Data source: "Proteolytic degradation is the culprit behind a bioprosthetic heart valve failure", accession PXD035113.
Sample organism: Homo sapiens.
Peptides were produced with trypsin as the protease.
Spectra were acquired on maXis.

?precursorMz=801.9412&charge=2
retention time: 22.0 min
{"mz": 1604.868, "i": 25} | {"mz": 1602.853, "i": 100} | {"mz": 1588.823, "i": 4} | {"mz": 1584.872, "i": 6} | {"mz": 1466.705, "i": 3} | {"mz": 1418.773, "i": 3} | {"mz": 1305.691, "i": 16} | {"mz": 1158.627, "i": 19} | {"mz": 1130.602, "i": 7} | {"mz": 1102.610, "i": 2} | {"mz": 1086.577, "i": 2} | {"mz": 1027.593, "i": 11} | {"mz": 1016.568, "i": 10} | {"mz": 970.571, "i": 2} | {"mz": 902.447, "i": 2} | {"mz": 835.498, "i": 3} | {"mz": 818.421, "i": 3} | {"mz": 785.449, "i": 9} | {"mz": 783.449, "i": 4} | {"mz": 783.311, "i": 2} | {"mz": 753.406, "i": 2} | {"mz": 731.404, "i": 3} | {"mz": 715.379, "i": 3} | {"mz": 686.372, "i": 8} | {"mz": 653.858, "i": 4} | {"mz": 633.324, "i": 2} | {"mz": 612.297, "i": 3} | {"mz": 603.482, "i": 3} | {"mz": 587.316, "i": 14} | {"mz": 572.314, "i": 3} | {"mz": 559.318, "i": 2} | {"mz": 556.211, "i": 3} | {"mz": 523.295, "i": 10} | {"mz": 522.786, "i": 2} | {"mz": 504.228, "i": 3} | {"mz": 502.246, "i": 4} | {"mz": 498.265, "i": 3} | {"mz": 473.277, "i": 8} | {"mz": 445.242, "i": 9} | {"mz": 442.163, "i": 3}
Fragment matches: 445.242 b4, 473.277 y4, 587.316 y5, 686.372 y6, 785.449 y7, 818.421 b7, 970.571 y8, 1016.568 b9, 1027.593 y9, 1102.610 a10, 1130.602 b10, 1158.627 y10, 1305.691 y11, 1418.773 y12, 1602.853 p
Best candidate: SPLFMGK[+57.0215]VVNPTQK (confidence 0.90)
Calculated mass: 1601.8599 Da
Mass error: +4.9 ppm
Share of listed intensity explained: 68%
Protein match: Alpha-1-antitrypsin (SERPINA1, P01009)
Protein's organism: Homo sapiens
Neutral mass: 1601.868 Da
Residues the ladder does not order: S1-P2, P11-K14